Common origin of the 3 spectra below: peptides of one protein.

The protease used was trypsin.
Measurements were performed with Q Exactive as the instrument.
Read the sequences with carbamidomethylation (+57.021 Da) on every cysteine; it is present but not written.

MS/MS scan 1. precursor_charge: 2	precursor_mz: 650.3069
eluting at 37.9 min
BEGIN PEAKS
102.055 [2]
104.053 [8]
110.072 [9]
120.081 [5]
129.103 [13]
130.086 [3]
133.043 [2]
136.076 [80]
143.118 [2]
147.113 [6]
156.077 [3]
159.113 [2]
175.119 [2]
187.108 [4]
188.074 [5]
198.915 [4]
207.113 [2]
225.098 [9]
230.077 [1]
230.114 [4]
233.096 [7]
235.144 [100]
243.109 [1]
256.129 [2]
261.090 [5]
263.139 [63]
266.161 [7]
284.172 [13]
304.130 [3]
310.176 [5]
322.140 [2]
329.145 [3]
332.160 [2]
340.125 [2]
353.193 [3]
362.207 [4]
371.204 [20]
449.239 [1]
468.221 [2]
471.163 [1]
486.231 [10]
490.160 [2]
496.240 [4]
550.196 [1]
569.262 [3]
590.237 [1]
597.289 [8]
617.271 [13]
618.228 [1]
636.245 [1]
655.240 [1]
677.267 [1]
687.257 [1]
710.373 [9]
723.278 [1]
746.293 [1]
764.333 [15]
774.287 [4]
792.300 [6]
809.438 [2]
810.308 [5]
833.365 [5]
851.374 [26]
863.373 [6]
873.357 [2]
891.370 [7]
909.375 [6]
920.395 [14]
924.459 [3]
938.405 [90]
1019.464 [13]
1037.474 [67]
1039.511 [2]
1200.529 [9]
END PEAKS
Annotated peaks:
147.113  y1 +K
284.172  y2 +H
371.204  y3 +S
486.231  y4 +D
617.271  y5 +M
764.333  y6 +F
851.374  y7 +S
938.405  y8 +S
1037.474  y9 +V
1200.529  y10 +Y
263.139  b2 +VY
362.207  b3 +V
449.239  b4 +S
129.103  y1-H2O
130.086  y1-NH3
266.161  y2-H2O
353.193  y3-H2O
468.221  y4-H2O
833.365  y7-H2O
920.395  y8-H2O
1019.464  y9-H2O
235.144  a2
159.113  internal VS-CO
187.108  internal VS
225.098  internal SH
304.130  internal SSF-H2O
322.140  internal SSF
340.125  internal DSH
471.163  internal MDSH
104.053  M immonium
110.072  H immonium
120.081  F immonium
136.076  Y immonium
Call: VYVSSFMDSHK
Certainty: 99%

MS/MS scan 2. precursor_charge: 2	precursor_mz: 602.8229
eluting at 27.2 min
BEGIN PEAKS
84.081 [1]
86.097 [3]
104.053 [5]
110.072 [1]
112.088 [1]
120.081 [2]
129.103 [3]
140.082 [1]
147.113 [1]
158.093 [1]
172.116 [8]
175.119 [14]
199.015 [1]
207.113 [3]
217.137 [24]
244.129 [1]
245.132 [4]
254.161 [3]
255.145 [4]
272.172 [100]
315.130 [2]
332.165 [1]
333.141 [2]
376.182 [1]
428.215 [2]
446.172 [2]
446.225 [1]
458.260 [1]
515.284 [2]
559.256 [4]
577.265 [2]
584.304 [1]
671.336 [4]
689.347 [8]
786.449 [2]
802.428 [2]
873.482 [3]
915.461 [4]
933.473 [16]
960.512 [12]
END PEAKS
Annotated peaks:
175.119  y1 +R
272.172  y2 +P
786.449  y7
873.482  y8 +S
960.512  y9 +S
245.132  b2 +MI
332.165  b3 +S
577.265  b6 +SGT
933.473  b9 +IKD
158.093  y1-NH3
254.161  y2-H2O
255.145  y2-NH3
559.256  b6-H2O
915.461  b9-H2O
217.137  a2
244.129  internal KD
333.141  internal SSGT
458.260  internal TIKD
84.081  K-NH3 immonium
86.097  L/I immonium
104.053  M immonium
112.088  R-NH3 immonium
Call: MISSGTIKDPR
Certainty: 99%

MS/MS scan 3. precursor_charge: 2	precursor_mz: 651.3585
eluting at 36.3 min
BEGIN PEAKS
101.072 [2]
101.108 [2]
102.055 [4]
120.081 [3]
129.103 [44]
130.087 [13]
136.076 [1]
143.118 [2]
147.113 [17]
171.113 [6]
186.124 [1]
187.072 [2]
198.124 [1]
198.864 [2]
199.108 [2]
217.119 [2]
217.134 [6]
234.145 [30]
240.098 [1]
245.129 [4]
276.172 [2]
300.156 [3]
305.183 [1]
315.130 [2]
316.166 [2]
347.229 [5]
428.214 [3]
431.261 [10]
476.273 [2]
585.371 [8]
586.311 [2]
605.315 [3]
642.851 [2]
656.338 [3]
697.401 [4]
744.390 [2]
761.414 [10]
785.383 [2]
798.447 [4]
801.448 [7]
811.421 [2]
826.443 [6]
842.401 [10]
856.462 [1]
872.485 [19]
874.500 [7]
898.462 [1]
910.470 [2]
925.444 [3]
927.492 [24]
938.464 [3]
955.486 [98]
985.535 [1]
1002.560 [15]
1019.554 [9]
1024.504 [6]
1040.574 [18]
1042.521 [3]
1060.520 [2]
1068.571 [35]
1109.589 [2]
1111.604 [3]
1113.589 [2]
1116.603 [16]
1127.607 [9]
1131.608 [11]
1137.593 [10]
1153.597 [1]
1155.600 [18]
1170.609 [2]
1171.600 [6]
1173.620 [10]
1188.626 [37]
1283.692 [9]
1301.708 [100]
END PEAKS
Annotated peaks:
147.113  y1 +K
234.145  y2 +S
347.229  y3 +I
476.273  y4 +E
605.315  y5 +E
761.414  y6 +R
874.500  y7 +I
1002.560  y8 +Q
1131.608  y9 +E
1188.626  y10 +G
171.113  b2 +LG
300.156  b3 +E
428.214  b4 +Q
697.401  b6 +IR
826.443  b7 +E
955.486  b8 +E
1068.571  b9 +I
1155.600  b10 +S
129.103  y1-H2O
130.087  y1-NH3
217.119  y2-NH3
744.390  y6-NH3
985.535  y8-NH3
1113.589  y9-H2O
1170.609  y10-H2O
1171.600  y10-NH3
938.464  b8-NH3
1137.593  b10-H2O
143.118  a2
798.447  a7
927.492  a8
1040.574  a9
1127.607  a10
642.851  precursor-NH3²⁺
1301.708  precursor
187.072  internal GE
315.130  internal GEQ
101.072  Q immonium
101.108  K immonium
102.055  E immonium
Call: LGEQIREEISK
Certainty: 99%

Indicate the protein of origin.
Ribosome-binding factor A (rbfA, A0A0B7H1K7, Treponema phagedenis).

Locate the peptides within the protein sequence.
LGEQIREEISK (9-19), MISSGTIKDPR (20-30), VYVSSFMDSHK (51-61).

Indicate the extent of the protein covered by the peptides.
26% of the sequence (33 out of 125 residues).